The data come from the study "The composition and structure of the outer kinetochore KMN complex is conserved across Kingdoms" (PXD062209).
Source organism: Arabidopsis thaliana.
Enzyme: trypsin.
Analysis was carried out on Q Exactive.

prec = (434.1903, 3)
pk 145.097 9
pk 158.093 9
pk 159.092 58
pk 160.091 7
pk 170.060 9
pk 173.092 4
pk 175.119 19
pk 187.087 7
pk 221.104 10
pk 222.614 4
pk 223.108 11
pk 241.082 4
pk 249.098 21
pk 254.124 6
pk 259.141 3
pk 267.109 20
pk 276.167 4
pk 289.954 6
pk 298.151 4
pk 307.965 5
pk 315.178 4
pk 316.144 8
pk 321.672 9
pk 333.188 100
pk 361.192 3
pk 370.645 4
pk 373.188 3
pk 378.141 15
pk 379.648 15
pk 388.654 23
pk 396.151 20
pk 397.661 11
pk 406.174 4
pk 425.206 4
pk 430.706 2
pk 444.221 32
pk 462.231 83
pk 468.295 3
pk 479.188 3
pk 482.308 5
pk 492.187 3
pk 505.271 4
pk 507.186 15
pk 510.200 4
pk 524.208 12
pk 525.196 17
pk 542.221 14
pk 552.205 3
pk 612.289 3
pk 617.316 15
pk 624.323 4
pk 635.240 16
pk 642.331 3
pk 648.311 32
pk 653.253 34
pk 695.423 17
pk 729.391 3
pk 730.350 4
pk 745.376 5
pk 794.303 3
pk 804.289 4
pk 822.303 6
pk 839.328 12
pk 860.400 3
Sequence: EHEEQWEGTR, 99%
Chemical formula: C54H77N17O21; Mass error: +0.8 ppm; Matched intensity: 69%; Backbone bonds with an ion: 8 of 9; Protein match: Chaperone DnaJ-domain superfamily protein (At5g22080, Q9C580); Organism: Arabidopsis thaliana; Neutral mass: 1299.549 Da
Peak annotations: 175.12 is y1+, 276.17 is y2+, 333.19 is y3+, 462.23 is y4+, 648.31 is y5+, 267.11 is b2+, 396.15 is b3+, 525.20 is b4+, 653.25 is b5+, 839.33 is b6+, 158.09 is y1-NH3+, 259.14 is y2-NH3+, 315.18 is y3-H2O+, 444.22 is y4-H2O+, 222.61 is y4-H2O++, 223.11 is y4-NH3++, 316.14 is y5-NH3++, 249.10 is b2-H2O+, 378.14 is b3-H2O+, 507.19 is b4-H2O+, 635.24 is b5-H2O+, 822.30 is b6-NH3+, 524.21 is internal-HEEQ, 159.09 is immonium W